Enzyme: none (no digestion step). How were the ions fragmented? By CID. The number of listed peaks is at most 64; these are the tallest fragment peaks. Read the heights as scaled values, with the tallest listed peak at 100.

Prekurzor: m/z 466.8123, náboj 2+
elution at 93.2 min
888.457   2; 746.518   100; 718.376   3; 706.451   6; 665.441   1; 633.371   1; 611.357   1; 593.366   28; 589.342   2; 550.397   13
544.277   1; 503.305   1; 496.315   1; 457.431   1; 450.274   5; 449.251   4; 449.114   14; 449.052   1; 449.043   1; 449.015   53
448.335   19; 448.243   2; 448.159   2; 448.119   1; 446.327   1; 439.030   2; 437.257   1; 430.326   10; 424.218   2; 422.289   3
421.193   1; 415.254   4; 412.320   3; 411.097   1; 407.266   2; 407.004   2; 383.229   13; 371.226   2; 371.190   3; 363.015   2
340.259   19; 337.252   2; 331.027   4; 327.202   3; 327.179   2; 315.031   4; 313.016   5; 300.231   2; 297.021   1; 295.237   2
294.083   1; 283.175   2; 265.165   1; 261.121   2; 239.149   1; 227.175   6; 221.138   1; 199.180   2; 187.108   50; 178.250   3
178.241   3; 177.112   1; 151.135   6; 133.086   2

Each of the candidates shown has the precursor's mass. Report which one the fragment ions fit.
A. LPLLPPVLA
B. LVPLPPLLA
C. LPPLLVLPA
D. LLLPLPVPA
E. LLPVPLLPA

D - LLLPLPVPA.

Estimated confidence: high
Assignments: 187.11 is y2, 199.18 is a2, 227.18 is b2, 340.26 is b3, 383.23 is y4, 407.27 is internal PLPV, 496.32 is y5, 550.40 is b5, 593.37 is y6, 706.45 is y7, 746.52 is b7